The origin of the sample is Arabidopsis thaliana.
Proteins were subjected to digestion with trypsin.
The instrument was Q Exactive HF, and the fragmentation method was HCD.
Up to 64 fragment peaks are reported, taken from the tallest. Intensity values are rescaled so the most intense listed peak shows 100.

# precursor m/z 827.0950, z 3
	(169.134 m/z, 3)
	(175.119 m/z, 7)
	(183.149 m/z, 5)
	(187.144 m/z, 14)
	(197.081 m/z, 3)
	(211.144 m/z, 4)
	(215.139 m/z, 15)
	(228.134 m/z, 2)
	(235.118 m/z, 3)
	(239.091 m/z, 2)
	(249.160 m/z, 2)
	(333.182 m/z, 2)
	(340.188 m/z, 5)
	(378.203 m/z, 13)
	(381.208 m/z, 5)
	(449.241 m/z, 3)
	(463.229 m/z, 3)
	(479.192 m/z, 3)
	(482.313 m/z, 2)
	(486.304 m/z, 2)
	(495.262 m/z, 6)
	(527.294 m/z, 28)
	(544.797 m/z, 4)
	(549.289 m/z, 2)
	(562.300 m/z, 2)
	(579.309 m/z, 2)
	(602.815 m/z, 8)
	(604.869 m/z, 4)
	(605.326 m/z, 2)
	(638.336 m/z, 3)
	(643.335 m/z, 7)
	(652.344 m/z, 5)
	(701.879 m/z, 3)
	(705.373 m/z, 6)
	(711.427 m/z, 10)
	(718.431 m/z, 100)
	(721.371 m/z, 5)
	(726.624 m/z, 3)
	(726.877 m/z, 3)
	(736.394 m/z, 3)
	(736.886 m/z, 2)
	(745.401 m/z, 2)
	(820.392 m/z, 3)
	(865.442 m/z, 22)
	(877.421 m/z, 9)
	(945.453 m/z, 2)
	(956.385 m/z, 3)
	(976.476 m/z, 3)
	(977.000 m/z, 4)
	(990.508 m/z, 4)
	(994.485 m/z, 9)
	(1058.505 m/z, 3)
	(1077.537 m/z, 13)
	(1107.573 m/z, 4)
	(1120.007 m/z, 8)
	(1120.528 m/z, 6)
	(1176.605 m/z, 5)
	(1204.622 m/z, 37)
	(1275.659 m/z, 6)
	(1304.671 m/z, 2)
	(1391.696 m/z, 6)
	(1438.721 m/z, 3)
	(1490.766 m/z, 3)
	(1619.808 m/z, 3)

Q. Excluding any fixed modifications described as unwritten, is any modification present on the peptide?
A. Yes. Present: carbamidomethylation on C22.

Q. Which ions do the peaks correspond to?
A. 175.119 = y1; 705.373 = y6; 820.392 = y7; 877.421 = y8; 990.508 = y9; 1077.537 = y10; 1176.605 = y11; 1304.671 = y12; 1391.696 = y13; 1490.766 = y14; 1619.808 = y15; 977.000 = y18^2; 527.294 = b5; 381.208 = b7^2; 495.262 = b9^2; 544.797 = b10^2; 652.344 = b12^2; 701.879 = b13^2; 579.309 = b11-H2O^2; 643.335 = b12-H2O^2; 736.394 = b14-H2O^2; 736.886 = b14-NH3^2; 463.229 = int(PHVE); 562.300 = int(PHVEV)

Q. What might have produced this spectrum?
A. RLAADPHVEVSQVSIGDGVTLC[Carbamidomethyl]R [firm]
Likely co-fragmented peptide: TLYAPIEPYSSGNLK, 2+, precursor 826.93. Ions: 215.139 = b2; 378.203 = b3; 449.241 = b4; 605.326 = y6; 865.442 = y8; 994.485 = y9; 1107.573 = y10; 1204.622 = y11; 1275.659 = y12; 1438.721 = y13